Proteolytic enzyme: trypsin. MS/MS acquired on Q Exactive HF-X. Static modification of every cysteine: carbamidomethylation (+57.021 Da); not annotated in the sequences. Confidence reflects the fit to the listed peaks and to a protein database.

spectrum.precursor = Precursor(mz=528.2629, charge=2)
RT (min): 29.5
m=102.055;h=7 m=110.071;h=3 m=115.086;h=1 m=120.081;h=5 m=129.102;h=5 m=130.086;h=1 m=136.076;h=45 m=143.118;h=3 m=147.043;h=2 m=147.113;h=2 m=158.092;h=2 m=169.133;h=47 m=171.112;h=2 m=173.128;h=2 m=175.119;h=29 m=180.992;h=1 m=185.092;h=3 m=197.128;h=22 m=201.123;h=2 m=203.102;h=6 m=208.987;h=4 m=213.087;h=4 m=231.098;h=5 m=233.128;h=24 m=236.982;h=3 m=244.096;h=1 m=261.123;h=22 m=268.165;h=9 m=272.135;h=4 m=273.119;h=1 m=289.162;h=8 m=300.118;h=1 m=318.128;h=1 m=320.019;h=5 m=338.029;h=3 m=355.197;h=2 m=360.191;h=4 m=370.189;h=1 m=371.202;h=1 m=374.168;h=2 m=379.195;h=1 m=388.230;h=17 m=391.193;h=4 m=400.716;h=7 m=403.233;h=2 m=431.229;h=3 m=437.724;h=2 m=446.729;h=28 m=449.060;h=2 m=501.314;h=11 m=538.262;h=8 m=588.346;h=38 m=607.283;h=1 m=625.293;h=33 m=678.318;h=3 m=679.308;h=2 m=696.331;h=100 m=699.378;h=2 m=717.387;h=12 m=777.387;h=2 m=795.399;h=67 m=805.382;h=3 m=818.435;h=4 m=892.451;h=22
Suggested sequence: YPVASFTDR (prob. 99%)
Calculated monoisotopic mass: 1054.5084 Da
Intensity explained: 75%
Bond coverage: 7 of 8
Order not shown by the fragments: T7-D8
Assigned peaks:
m=102.055;h=7(unknown) m=110.071;h=3(unknown) m=115.086;h=1(unknown) m=120.081;h=5(F immonium) m=129.102;h=5(unknown) m=130.086;h=1(unknown) m=136.076;h=45(Y immonium) m=143.118;h=3(VA-CO internal) m=147.043;h=2(unknown) m=147.113;h=2(unknown) m=158.092;h=2(y1-NH3) m=169.133;h=47(PV-CO internal) m=171.112;h=2(VA internal) m=173.128;h=2(unknown) m=175.119;h=29(y1) m=180.992;h=1(unknown) m=185.092;h=3(unknown) m=197.128;h=22(PV internal) m=201.123;h=2(unknown) m=203.102;h=6(unknown) m=208.987;h=4(unknown) m=213.087;h=4(unknown) m=231.098;h=5(unknown) m=233.128;h=24(a2) m=236.982;h=3(unknown) m=244.096;h=1(unknown) m=261.123;h=22(b2) m=268.165;h=9(PVA internal) m=272.135;h=4(y2-H2O) m=273.119;h=1(y2-NH3) m=289.162;h=8(unknown) m=300.118;h=1(unknown) m=318.128;h=1(unknown) m=320.019;h=5(unknown) m=338.029;h=3(unknown) m=355.197;h=2(PVAS internal) m=360.191;h=4(b3) m=370.189;h=1(unknown) m=371.202;h=1(unknown) m=374.168;h=2(y3-NH3) m=379.195;h=1(unknown) m=388.230;h=17(unknown) m=391.193;h=4(y3) m=400.716;h=7(unknown) m=403.233;h=2(a4) m=431.229;h=3(b4) m=437.724;h=2(y8-H2O²⁺) m=446.729;h=28(y8²⁺) m=449.060;h=2(unknown) m=501.314;h=11(unknown) m=538.262;h=8(y4) m=588.346;h=38(unknown) m=607.283;h=1(y5-H2O) m=625.293;h=33(y5) m=678.318;h=3(y6-H2O) m=679.308;h=2(y6-NH3) m=696.331;h=100(y6) m=699.378;h=2(unknown) m=717.387;h=12(unknown) m=777.387;h=2(y7-H2O) m=795.399;h=67(y7) m=805.382;h=3(unknown) m=818.435;h=4(unknown) m=892.451;h=22(y8)